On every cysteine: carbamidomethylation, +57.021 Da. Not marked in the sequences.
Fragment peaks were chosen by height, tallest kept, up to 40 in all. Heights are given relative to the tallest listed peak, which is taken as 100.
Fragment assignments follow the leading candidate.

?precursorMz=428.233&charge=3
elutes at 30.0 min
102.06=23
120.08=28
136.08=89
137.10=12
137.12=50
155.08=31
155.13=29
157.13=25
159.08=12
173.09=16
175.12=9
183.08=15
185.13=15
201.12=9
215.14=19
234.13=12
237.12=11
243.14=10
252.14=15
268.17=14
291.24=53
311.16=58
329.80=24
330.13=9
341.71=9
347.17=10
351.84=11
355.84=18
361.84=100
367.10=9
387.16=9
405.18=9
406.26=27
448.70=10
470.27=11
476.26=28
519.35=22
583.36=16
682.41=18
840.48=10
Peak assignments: imm(Y) 136.08; y2+ 291.24; y1-H2O+ 137.12; y1+ 155.13; y8-H2O++ 476.26; y3+ 406.26; a1+ 102.06; y4+ 519.35; y5+ 682.41; a2+ 173.09; b2-H2O+ 183.08; y7+ 840.48; y5++ 341.71
Peptide: EAIEGTYIDK[+8.0142]K[+8.0142]
Confidence in the match: fairly high, 90%
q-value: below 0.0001; Residues the ladder does not order: E1-E4, G5-T6

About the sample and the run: Sample details: organism: Homo sapiens; hepatitis C virus; strain: Huh7.5; material: cell lysate streptavidin pull-down; extract: biotinylated proteins, streptavidin enrichment, in-gel trypsin digest. Peptides were generated by digestion with trypsin. Mass spectrometer: Q Exactive. Fragmentation method: HCD.